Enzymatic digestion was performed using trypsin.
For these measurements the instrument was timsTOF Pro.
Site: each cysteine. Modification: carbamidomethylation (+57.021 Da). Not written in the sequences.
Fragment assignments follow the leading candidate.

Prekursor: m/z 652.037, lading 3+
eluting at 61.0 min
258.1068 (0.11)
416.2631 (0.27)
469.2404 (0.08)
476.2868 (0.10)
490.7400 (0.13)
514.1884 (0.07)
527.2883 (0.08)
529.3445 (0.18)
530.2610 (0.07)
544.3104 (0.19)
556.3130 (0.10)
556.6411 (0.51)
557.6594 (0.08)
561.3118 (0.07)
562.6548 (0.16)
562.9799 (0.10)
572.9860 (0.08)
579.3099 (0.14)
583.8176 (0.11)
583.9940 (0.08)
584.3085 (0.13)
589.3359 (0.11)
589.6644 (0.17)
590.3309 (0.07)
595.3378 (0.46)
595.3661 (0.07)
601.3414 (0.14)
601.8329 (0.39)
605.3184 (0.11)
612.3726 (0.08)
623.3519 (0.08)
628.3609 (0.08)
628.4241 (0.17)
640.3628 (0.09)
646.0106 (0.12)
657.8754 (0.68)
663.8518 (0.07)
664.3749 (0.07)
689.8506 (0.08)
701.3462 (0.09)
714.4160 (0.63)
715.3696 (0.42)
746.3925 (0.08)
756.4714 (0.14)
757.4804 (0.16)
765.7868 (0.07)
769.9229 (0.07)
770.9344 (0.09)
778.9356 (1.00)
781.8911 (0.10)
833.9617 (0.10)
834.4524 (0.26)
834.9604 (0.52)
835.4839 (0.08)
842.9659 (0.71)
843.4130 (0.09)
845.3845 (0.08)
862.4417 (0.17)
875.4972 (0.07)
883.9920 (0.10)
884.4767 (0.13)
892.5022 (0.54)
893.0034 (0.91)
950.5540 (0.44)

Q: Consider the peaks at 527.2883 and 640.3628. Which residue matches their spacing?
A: Subtraction gives 113.0745, which matches the residue mass of leucine or isoleucine (L/I) (113.0841).

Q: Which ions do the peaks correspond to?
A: {"416.2631": "y4", "529.3445": "y5 +L", "628.4241": "y6 +V", "756.4714": "y7 +Q", "950.5540": "y9 +GH", "544.3104": "y10^2 +H", "601.3414": "y11^2 +N", "657.8754": "y12^2 +I", "714.4160": "y13^2 +L", "778.9356": "y14^2 +E", "842.9659": "y15^2 +Q", "892.5022": "y16^2 +V", "595.3378": "y16^3", "628.3609": "y17^3 +V", "527.2883": "b5", "640.3628": "b6 +L", "663.8518": "b12^2", "769.9229": "b14^2 +VL", "833.9617": "y15-H2O^2", "834.4524": "y15-NH3^2", "883.9920": "y16-NH3^2", "612.3726": "a6", "258.1068": "int QE", "893.0034": "y16^2 isotope"}

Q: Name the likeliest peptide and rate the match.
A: AVVQELINHGHQVLGLAR (almost certain, 99%)